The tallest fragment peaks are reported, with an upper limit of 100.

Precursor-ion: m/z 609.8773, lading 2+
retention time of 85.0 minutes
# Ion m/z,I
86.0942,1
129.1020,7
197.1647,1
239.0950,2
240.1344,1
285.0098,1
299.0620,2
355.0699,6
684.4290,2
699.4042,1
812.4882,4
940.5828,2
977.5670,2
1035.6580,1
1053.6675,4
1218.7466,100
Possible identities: {"KLISELQKLF": "65%", "KLVELTQKLF": "25%"}
Different peptides fit this precursor.
Neutral mass: 1217.740 Da
Fragment annotation for the first candidate: {"684.43": "b6", "812.49": "b7", "940.58": "b8", "977.57": "y8", "1035.66": "b9-H2O", "1053.67": "b9", "1218.75": "precursor"}

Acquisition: Derived from Homo sapiens. Sample conditions: run type: fraction series; strain: SK-N-MC expressing HLA-A*02:01; material: cells; health: Ewing sarcoma; treatment: untreated; extract: HLA class I peptides (bb7.2 immunoprecipitation); fraction: 2. No enzymatic digestion preceded the measurement of these peptides. The mass spectrometer used for acquisition was Orbitrap Fusion.